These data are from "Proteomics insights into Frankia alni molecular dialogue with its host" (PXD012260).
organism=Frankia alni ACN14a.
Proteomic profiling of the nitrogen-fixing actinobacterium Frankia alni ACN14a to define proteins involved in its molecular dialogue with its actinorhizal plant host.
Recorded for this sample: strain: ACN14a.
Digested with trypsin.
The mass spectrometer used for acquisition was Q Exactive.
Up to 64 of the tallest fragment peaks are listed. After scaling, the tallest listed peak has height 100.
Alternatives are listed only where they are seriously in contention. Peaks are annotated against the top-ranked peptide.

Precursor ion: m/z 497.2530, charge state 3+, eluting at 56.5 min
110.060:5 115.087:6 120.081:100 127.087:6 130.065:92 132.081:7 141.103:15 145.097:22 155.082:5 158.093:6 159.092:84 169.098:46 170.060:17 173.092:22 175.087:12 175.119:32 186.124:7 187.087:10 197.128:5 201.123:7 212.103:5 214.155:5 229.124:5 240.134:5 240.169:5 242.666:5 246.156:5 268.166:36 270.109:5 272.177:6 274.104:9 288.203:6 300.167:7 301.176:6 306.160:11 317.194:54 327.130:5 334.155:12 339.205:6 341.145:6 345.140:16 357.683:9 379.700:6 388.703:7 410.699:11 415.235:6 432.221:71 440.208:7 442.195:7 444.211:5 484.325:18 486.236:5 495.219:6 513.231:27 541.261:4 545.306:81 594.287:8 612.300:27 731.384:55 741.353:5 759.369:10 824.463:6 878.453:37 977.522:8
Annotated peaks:
- 175.119: y1 +R
- 246.156: y2 +A
- 317.194: y3 +A
- 432.221: y4 +D
- 545.306: y5 +L
- 731.384: y6 +W
- 878.453: y7 +F
- 977.522: y8 +V
- 173.092: b2 +AT
- 345.140: b4 +GD
- 442.195: b5 +P
- 513.231: b6 +A
- 612.300: b7 +V
- 759.369: b8 +F
- 158.093: y1-NH3
- 300.167: y3-NH3
- 357.683: y6-NH3++
- 155.082: b2-H2O
- 212.103: b3-H2O
- 327.130: b4-H2O
- 495.219: b6-H2O
- 594.287: b7-H2O
- 741.353: b8-H2O
- 145.097: a2
- 141.103: int(PA-CO)
- 169.098: int(PA)
- 268.166: int(PAV)
- 270.109: int(GDP)
- 274.104: int(TGD)
- 306.160: int(FW-CO)
- 334.155: int(FW)
- 341.145: int(GDPA)
- 415.235: int(PAVF)
- 486.236: int(WLDA)
- 120.081: F immonium
- 159.092: W immonium
Candidate peptides:
- ATGDPAVFWLDAAR: 0.99
Formula: C68H100N18O20
Calculated monoisotopic mass: 1488.7361 Da
Share of listed intensity explained: 75%
Cleavages seen: 11 of 13
Species: Frankia alni
Observed mass: 1488.737 Da